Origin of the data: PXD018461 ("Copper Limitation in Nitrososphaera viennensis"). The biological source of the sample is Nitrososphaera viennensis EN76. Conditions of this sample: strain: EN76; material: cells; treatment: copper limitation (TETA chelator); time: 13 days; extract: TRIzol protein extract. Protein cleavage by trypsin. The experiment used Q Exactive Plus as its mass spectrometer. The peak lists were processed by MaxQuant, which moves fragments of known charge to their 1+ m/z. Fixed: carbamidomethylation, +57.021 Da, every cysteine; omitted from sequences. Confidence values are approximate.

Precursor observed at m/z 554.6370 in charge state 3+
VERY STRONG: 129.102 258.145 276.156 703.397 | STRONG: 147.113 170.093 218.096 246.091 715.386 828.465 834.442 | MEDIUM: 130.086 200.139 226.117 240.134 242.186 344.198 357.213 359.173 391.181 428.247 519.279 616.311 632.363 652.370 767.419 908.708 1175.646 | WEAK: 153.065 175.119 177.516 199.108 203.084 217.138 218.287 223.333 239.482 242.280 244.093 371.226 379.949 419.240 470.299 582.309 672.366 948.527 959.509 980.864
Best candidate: NMIKEVLMALKDEK
Probability: 99%
PTMs: none
Calculated monoisotopic mass: 1660.8892 Da
Share of listed intensity explained: 83%
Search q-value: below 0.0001
Protein match: UPF0147 protein NVIE_006610 (NVIE_006610, A0A060HMR4)
Residues: 42-55
Observed mass: 1660.889 Da
What each peak is:
- y1-H2O, 129.10
- y1-NH3, 130.09
- y1, 147.11
- internal MA, 203.08
- a2, 218.10
- internal IK, 242.19
- b2, 246.09
- y2-H2O, 258.15
- y2, 276.16
- internal VLM, 344.20
- internal KEV, 357.21
- b3, 359.17
- internal IKE, 371.23
- y3, 391.18
- internal IKEV, 470.30
- y4, 519.28
- b5, 616.31
- y5, 632.36
- y11++, 652.37
- y6, 703.40
- b6, 715.39
- b7, 828.47
- y7, 834.44
- b8, 959.51
- y10, 1175.65